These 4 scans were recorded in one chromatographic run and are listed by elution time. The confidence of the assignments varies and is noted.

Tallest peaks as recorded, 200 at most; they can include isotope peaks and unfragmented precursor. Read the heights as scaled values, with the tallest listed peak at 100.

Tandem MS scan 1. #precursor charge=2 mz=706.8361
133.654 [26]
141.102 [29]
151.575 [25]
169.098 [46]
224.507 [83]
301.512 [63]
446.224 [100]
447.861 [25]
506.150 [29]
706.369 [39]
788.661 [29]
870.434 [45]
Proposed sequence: APTSDAPNAAAPSDK
Confidence: weak
Neutral mass: 1411.658 Da
Assignments:
mz,ion
141.102,a(2)
169.098,b(2)
446.224,y(4)
870.434,y(9)

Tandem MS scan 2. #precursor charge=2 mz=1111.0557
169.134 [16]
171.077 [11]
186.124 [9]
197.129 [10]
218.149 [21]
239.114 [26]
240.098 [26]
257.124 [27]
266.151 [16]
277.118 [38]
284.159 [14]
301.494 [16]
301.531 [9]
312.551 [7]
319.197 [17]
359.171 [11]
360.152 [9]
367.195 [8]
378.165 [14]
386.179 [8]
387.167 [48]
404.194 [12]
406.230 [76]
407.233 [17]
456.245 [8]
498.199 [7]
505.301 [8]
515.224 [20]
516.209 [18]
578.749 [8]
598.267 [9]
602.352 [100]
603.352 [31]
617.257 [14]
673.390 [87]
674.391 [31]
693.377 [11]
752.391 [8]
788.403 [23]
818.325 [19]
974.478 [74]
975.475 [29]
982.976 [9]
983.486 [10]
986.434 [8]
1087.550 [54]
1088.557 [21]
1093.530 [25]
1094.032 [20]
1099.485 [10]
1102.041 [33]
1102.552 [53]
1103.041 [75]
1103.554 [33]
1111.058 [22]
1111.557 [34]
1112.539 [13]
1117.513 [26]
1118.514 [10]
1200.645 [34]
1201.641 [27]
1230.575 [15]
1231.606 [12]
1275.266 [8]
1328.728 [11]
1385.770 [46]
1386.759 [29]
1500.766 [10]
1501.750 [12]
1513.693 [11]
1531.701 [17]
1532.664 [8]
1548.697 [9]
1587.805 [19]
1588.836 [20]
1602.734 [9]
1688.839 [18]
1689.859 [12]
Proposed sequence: QQFETSDGKLLGEDAPVSTAK
Confidence: very strong
Modified residues: none
Bond coverage: 17 of 20
Neutral mass: 2220.097 Da
Assignments:
mz,ion
169.134,PV-CO internal
186.124,GK internal
197.129,PV internal
218.149,y(2)
239.114,b(2)-H2O
240.098,b(2)-NH3
257.124,b(2)
266.151,PVS-H2O internal
277.118,FE internal
284.159,PVS internal
319.197,y(3)
360.152,FET-H2O internal
378.165,FET internal
386.179,b(3)-H2O
387.167,b(3)-NH3
404.194,b(3)
406.230,y(4)
407.233,y(4) isotope
456.245,PVSTA internal
505.301,y(5)
515.224,b(4)-H2O
516.209,b(4)-NH3
602.352,y(6)
603.352,y(6) isotope
617.257,b(5)-NH3
673.390,y(7)
674.391,y(7) isotope
693.377,y(14)++
788.403,y(8)
818.325,b(7)-H2O
974.478,y(10)
975.475,y(10) isotope
982.976,y(19)++
983.486,y(19)++ isotope
1087.550,y(11)
1088.557,y(11) isotope
1102.041,p-H2O++
1102.552,p-NH3++
1117.513,b(10)-NH3
1118.514,b(10)-NH3 isotope
1200.645,y(12)
1201.641,y(12) isotope
1230.575,b(11)-NH3
1328.728,y(13)
1385.770,y(14)
1500.766,y(15)
1531.701,b(14)-NH3
1548.697,b(14)
1587.805,y(16)
1602.734,b(15)-NH3
1688.839,y(17)

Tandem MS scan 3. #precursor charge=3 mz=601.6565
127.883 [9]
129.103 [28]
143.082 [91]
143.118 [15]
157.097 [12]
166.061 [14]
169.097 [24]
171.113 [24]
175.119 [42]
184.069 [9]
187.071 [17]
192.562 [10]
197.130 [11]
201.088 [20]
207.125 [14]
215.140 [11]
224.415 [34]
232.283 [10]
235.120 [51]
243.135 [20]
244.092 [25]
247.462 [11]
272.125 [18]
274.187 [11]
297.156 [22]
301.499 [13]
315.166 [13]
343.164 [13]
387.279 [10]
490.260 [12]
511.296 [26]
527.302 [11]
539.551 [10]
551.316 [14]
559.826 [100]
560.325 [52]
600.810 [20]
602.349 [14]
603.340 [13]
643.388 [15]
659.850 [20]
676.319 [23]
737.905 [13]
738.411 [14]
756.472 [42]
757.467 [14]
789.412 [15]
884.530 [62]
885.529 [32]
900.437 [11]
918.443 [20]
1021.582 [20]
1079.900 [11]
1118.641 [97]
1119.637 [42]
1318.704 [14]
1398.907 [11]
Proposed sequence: AAADGVAEPHQLQQLVR
Confidence: very strong
Modified residues: none
Bond coverage: 10 of 16
Neutral mass: 1801.948 Da
Assignments:
mz,ion
129.103,GV-CO internal
143.082,b(2)
143.118,VA-CO internal
157.097,GV internal
171.113,VA internal
175.119,y(1)
187.071,AD internal
201.088,AE internal
207.125,PH-CO internal
235.120,PH internal
244.092,ADG internal
272.125,DGV internal
274.187,y(2)
511.296,y(8)++
551.316,y(9)-NH3++
559.826,y(9)++
560.325,y(9)++ isotope
643.388,y(5)
737.905,y(13)++
738.411,y(13)++ isotope
756.472,y(6)
884.530,y(7)
885.529,y(7) isotope
1021.582,y(8)
1118.641,y(9)
1119.637,y(9) isotope
1318.704,y(11)

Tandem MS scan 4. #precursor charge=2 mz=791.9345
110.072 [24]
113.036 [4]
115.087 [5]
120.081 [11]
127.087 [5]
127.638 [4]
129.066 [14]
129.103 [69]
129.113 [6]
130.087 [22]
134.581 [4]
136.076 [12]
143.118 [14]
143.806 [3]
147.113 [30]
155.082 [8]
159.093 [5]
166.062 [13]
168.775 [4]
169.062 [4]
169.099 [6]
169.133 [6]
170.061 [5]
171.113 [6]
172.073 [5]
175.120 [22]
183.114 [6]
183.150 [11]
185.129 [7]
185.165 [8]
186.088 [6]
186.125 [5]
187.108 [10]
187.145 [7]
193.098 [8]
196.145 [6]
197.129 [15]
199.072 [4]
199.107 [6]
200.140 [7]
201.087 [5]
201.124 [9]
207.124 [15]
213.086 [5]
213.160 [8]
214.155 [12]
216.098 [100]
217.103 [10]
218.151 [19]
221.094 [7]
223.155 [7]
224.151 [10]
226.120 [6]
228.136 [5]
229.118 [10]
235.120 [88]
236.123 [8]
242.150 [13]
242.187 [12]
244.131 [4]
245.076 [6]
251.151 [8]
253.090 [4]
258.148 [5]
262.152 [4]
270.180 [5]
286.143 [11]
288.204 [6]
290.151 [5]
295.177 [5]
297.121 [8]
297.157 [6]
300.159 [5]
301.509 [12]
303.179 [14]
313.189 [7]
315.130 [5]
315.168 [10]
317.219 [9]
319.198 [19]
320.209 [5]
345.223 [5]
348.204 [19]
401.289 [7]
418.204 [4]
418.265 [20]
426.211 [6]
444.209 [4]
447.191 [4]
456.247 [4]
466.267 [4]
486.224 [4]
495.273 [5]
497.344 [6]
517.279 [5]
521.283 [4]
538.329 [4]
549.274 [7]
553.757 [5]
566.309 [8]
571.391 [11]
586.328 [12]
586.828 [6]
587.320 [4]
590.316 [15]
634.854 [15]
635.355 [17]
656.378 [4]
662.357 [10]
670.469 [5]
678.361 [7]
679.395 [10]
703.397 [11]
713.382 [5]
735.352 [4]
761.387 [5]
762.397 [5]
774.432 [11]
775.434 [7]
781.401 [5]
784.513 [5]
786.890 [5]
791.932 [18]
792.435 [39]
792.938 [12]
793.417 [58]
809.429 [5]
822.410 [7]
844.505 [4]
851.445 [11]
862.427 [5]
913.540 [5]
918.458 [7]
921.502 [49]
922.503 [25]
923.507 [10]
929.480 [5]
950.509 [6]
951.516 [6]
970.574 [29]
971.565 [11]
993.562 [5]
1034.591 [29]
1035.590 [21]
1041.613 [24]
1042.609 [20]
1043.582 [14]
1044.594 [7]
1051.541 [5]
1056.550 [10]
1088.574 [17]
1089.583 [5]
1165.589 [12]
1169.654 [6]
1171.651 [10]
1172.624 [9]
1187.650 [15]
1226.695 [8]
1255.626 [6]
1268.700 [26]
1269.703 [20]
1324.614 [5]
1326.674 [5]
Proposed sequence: TNVPHIFAIGDVTAK
Confidence: very strong
Modified residues: none
Bond coverage: 12 of 14
Neutral mass: 1581.854 Da
Assignments:
mz,ion
110.072,H immonium
120.081,F immonium
129.103,y(1)-H2O
130.087,y(1)-NH3
147.113,y(1)
199.072,b(2)-NH3
200.140,y(2)-H2O
201.124,y(2)-NH3
216.098,b(2)
217.103,b(2) isotope
218.151,y(2)
242.150,AIG internal
297.157,b(3)-H2O
315.168,b(3)
319.198,y(3)
348.204,PHI internal
418.265,y(4)
495.273,PHIF internal
517.279,b(10)-NH3++
521.283,a(5)
549.274,b(5)
566.309,PHIFA internal
586.328,y(11)++
586.828,y(11)++ isotope
590.316,y(6)
634.854,y(12)++
635.355,y(12)++ isotope
662.357,b(6)
679.395,PHIFAI internal
703.397,y(7)
774.432,y(8)
775.434,y(8) isotope
791.932,p++
809.429,b(7)
921.502,y(9)
922.503,y(9) isotope
923.507,y(9) 2nd isotope
993.562,b(9)
1034.591,y(10)
1035.590,y(10) isotope
1165.589,b(11)
1171.651,y(11)
1268.700,y(12)
1269.703,y(12) isotope

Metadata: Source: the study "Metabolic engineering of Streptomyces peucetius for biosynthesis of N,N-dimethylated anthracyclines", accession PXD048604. Biological source: Streptomyces peucetius subsp. caesius. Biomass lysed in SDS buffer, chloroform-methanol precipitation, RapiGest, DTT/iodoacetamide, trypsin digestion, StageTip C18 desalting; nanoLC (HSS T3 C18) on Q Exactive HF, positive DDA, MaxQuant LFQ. Enzymatic digestion was performed using trypsin. The peptide ions were fragmented by HCD; the mass spectrometer was Q Exactive HF.